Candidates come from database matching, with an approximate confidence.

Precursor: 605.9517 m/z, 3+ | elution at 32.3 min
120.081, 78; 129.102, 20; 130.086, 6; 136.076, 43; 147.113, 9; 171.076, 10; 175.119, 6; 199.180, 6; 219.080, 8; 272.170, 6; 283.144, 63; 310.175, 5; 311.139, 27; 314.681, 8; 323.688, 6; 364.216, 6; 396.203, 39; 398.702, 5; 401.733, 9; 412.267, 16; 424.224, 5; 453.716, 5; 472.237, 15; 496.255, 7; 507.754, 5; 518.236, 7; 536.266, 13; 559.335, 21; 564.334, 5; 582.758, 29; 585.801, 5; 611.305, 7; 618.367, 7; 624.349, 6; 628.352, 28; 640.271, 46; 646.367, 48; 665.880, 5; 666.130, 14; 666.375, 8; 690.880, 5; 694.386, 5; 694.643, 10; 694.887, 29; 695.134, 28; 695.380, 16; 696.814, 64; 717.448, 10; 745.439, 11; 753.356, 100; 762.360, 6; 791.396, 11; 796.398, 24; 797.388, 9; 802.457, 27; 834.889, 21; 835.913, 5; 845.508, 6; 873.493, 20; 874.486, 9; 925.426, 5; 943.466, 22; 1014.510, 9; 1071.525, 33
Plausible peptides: {"FYLLDEEDYPCRPR": "very high, 99%"}
Monoisotopic mass: 1814.8298 Da; Explained intensity: 49%; Protein match: 3'-5' exonuclease (Amuc_0573, B2UPD3); Species: Akkermansia muciniphila; Neutral mass: 1814.833 Da
Ions assigned: F immonium at 120.081, Y immonium at 136.076, y1 at 175.119, y2 at 272.170, a2 at 283.144, b2 at 311.139, y6++ at 396.203, b3 at 424.224, y7++ at 453.716, y8++ at 518.236, y9++ at 582.758, y5-NH3 at 611.305, y10++ at 640.271, y11++ at 696.814, y12++ at 753.356, y6 at 791.396, y13++ at 834.889

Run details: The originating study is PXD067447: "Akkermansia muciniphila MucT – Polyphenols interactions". Derived from Akkermansia muciniphila ATCC BAA-835. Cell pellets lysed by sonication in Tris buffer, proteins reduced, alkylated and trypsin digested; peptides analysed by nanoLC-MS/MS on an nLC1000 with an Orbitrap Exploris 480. Recorded for this sample: strain: MucT (ATCC BAA-835); material: cells; medium: basal medium; treatment: vehicle control; time: 21 h. Digestion protease: trypsin. Data were collected with HCD fragmentation on Orbitrap Exploris 480.